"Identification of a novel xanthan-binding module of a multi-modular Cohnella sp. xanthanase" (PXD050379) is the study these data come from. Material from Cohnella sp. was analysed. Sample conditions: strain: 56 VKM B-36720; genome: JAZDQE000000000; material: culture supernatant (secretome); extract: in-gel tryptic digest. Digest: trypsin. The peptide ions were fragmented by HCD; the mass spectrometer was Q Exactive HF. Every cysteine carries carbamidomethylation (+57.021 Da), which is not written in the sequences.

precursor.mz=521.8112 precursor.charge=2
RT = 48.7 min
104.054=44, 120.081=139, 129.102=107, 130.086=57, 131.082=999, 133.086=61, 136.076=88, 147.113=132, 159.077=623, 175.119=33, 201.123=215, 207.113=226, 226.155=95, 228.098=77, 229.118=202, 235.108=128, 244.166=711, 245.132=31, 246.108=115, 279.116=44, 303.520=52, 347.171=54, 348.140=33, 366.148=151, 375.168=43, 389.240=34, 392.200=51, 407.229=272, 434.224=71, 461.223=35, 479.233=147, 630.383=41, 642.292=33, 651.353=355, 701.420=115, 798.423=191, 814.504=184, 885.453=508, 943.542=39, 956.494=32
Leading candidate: VEIALQLEK
Estimated confidence: 99%
Modifications: none; Formula: C47H83N11O15; Monoisotopic mass: 1041.6070 Da; Backbone bonds with an ion: 6 of 8; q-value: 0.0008; Precursor neutral mass: 1041.608 Da; Order taken from the database: L5-Q6, L7-E8
Peak assignments: y1-H2O = 129.102, y1-NH3 = 130.086, y1 = 147.113, a2 = 201.123, b2 = 229.118, y3 = 389.240, y5 = 630.383, y6 = 701.420, y7 = 814.504, y8 = 943.542
Likely co-fragmented peptide: SASFMLYPK, charge 2, m/z 522.27; its peaks: b2 = 159.077, y2 = 244.166, b3 = 246.108, y3 = 407.229, y5 = 651.353, y6 = 798.423, y7 = 885.453, y8 = 956.494